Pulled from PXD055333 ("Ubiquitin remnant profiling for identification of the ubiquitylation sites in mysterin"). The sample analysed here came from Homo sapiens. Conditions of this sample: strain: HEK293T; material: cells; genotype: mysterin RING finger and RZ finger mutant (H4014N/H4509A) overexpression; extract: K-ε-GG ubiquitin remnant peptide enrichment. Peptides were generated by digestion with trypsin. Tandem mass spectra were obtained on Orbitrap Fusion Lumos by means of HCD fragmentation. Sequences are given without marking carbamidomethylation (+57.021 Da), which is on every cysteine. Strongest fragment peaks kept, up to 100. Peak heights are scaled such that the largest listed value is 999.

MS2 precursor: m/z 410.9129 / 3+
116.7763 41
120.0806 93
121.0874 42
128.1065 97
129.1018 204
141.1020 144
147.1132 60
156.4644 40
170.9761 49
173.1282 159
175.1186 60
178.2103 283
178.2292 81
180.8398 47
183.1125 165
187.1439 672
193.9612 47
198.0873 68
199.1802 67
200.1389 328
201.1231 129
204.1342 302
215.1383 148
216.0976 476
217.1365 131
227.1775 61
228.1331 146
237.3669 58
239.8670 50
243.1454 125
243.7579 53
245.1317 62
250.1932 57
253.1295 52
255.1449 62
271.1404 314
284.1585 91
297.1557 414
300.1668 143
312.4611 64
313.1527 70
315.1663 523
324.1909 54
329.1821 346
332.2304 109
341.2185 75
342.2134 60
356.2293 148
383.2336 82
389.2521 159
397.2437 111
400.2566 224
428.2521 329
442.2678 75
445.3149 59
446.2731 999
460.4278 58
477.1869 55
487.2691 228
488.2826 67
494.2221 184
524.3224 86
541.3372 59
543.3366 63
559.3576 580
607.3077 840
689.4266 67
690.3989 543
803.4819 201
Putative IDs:
#1 VTNLLMLK(gg)GK	0.85
#2 VTNILMLK(gg)GK	0.15
Mass error: +0.2 ppm | Matched intensity: 46% | Neutral mass: 1229.717 Da | Order not shown by the fragments: V1-T2
Peak annotations for the leading candidate: 147.1132 = y1, 204.1342 = y2, 446.2731 = y3, 559.3576 = y4, 690.3989 = y5, 803.4819 = y6, 201.1231 = b2, 315.1663 = b3, 428.2521 = b4, 541.3372 = b5, 129.1018 = y1-H2O, 183.1125 = b2-H2O, 297.1557 = b3-H2O, 173.1282 = a2, 400.2566 = a4, 329.1821 = TNL internal, 341.2185 = NLL internal, 442.2678 = TNLL internal, 487.2691 = MLK(gg) internal